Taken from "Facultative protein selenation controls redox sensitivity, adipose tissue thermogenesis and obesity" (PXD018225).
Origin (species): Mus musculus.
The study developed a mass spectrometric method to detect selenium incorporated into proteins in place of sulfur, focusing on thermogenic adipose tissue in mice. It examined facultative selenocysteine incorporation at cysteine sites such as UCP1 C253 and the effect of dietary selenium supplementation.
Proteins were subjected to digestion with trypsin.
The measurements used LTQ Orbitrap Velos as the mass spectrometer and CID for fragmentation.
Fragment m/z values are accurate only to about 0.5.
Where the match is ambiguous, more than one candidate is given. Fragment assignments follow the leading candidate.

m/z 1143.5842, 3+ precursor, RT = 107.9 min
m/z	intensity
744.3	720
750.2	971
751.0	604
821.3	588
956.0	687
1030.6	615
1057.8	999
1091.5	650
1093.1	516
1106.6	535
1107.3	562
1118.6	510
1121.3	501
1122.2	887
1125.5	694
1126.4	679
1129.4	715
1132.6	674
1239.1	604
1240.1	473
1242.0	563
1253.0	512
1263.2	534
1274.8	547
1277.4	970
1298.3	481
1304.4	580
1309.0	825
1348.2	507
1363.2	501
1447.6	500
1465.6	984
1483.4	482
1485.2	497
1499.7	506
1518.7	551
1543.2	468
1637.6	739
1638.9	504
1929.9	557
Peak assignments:
821.3  y6
1518.7  y13
1929.9  y17
1543.2  y26(2+)
1499.7  b10
750.2  b10(2+)
956.0  b14(2+)
1304.4  b21(2+)
Peptide matches:
* [TMT6plex]-NIFSFYLNRDPEGQPGGELMLGGT[Formyl]DSK[TMT6plex] - 25%
* [TMT6plex]-NIFSFYLNRDPEGQPGGELMLGGTDS[Formyl]K[TMT6plex] - 10%
Measured neutral mass: 3427.731 Da